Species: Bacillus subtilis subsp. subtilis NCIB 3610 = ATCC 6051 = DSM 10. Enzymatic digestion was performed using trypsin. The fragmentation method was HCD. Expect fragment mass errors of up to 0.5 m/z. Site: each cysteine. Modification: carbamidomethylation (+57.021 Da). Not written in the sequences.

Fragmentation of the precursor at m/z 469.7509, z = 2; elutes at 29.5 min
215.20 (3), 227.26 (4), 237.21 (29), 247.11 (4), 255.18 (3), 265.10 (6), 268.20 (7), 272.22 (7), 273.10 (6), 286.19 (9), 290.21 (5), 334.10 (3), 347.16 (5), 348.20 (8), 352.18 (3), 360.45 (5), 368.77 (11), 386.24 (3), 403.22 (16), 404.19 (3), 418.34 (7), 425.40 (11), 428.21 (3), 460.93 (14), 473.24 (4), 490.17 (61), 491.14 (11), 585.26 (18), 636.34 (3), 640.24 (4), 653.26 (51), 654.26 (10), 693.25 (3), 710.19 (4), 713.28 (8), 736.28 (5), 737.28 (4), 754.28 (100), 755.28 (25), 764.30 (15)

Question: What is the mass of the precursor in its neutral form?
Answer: First m/z − 1.00728, then × 2: 937.487 Da.

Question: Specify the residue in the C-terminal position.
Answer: Arginine, R.

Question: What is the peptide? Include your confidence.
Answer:
* ALTYSLDR (prob. 99%)

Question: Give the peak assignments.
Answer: y6 (754.28), y4 (490.17), y5 (653.26), y6 M+1 (755.28), y3 (403.22), b7 (764.30), p-H2O(2+) (460.93), y4 M+1 (491.14), y6-H2O(2+) (368.77), y7-H2O(2+) (425.40), y5 M+1 (654.26), b3 (286.19), b3-H2O (268.20), y2 (290.21), y4-NH3 (473.24), y3 M+1 (404.19), y3-NH3 (386.24)

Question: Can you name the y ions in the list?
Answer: y2, y3, y4, y5 and y6.

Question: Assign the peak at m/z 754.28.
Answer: What appears at m/z 754.28 is y6, namely the last 6 residues (TYSLDR), charge 1+.